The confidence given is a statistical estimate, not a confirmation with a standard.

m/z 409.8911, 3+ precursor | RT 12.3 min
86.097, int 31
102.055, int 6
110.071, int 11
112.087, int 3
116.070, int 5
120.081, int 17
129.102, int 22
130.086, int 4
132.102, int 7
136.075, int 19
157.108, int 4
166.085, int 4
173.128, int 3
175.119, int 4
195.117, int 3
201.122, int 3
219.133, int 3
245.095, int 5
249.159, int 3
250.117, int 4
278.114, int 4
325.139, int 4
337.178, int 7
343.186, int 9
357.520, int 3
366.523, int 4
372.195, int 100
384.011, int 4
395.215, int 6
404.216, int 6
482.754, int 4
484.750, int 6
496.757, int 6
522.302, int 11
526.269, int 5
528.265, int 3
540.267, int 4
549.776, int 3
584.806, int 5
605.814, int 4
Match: RRYTEFRSL
Est. probability: 98%
Also possible: none close
Modifications: none | Monoisotopic mass: 1226.6520 Da | Mass error: -0.4 ppm | Explained intensity: 33% | Backbone bonds with an ion: 4 of 8 | Residues whose order the peaks leave open: Y3-E5, F6-R7
Matched peaks: 86.097 -> imm L/I | 102.055 -> imm E | 112.087 -> imm R-NH3 | 120.081 -> imm F | 132.102 -> y1 | 136.075 -> imm Y | 157.108 -> b2^2 | 201.122 -> y2-H2O | 219.133 -> y2 | 404.216 -> precursor-NH3^3 | 496.757 -> b7-NH3^2 | 522.302 -> y4 | 540.267 -> b8-NH3^2

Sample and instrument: Organism: Homo sapiens. Immunopeptidomes of renal cell carcinoma tumours from 13 patients were profiled to find tumour-specific HLA class I ligands and neoantigens. Patient exome sequencing gave personalised protein databases. Peptides were identified by database search and de novo sequencing, and each tumour's peptides were fractionated and run as a fraction series. Sample details: material: kidney tumour tissue; clinical group: renal cell carcinoma; extract: HLA class I immunopeptides (W6/32 immunoprecipitation); fraction: 2. Digestion: none; peptides measured without protease treatment. Spectra from Q Exactive HF.